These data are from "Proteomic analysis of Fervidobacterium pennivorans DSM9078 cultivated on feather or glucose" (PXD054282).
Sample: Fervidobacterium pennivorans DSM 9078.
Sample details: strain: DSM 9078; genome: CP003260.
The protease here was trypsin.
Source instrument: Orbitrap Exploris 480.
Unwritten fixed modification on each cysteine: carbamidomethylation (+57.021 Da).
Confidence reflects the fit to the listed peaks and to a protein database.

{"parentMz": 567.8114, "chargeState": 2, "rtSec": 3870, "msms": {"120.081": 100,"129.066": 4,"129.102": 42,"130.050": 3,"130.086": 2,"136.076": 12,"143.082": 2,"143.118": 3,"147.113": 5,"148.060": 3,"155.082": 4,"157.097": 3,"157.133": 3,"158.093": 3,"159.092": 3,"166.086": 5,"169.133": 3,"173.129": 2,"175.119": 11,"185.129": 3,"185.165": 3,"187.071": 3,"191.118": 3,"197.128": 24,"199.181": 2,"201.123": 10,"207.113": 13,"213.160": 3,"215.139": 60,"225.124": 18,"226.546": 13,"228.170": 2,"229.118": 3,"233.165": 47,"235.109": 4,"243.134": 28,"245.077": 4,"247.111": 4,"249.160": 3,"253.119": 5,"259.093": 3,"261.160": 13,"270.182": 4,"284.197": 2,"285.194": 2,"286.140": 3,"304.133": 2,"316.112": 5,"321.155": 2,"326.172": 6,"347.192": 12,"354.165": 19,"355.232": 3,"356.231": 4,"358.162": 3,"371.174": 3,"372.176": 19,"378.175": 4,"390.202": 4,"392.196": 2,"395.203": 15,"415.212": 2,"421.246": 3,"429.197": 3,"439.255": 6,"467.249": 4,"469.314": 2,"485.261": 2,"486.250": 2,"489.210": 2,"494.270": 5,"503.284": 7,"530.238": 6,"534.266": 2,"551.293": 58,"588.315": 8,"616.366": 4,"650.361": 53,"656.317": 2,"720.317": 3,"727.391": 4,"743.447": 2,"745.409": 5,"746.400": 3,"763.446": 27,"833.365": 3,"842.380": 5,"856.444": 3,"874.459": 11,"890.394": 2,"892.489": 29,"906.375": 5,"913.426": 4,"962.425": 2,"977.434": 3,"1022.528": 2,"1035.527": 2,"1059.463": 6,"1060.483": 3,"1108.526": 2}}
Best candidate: ELEIVGVGYR
ID confidence: 0.99
Next best: none found
Chemical formula: C51H83N13O16 | Monoisotopic mass: 1133.6081 Da | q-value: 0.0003 | Protein: Large ribosomal subunit protein uL6 (rplF, H9UD82) | Species: Fervidobacterium pennivorans | Neutral mass: 1133.608 Da
Assigned peaks: 215.14 -> a2, 551.29 -> y5, 650.36 -> y6, 129.10 -> VG-CO internal, 892.49 -> y8, 243.13 -> b2, 763.45 -> y7, 372.18 -> b3, 354.17 -> b3-H2O, 225.12 -> b2-H2O, 395.20 -> y3, 136.08 -> immonium Y, 175.12 -> y1, 494.27 -> y4, 378.18 -> y3-NH3, 270.18 -> IVG internal, 467.25 -> b4-H2O, 213.16 -> IV internal, 185.17 -> IV-CO internal, 158.09 -> y1-NH3, 157.10 -> VG internal, 534.27 -> y5-NH3, 321.16 -> y2-NH3, 485.26 -> b4